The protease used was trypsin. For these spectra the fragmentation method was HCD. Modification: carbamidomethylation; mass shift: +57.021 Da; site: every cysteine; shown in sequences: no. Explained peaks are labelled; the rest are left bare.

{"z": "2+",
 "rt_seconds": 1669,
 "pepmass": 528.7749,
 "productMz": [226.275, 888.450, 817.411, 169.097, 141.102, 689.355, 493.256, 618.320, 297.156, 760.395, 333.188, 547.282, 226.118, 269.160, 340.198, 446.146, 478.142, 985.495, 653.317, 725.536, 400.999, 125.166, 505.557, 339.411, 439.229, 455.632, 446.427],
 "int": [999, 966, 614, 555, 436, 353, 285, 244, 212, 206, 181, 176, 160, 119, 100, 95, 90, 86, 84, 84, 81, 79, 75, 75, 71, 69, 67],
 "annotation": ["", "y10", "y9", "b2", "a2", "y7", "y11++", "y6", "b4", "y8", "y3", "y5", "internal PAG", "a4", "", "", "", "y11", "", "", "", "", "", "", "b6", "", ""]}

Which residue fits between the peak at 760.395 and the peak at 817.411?
Difference 57.016, in line with glycine (G) (residue mass 57.021).

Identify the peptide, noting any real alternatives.
APAGAAAVDSAR
Confidence: 99%

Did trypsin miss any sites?
Zero.

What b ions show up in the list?
b2, b4 and b6.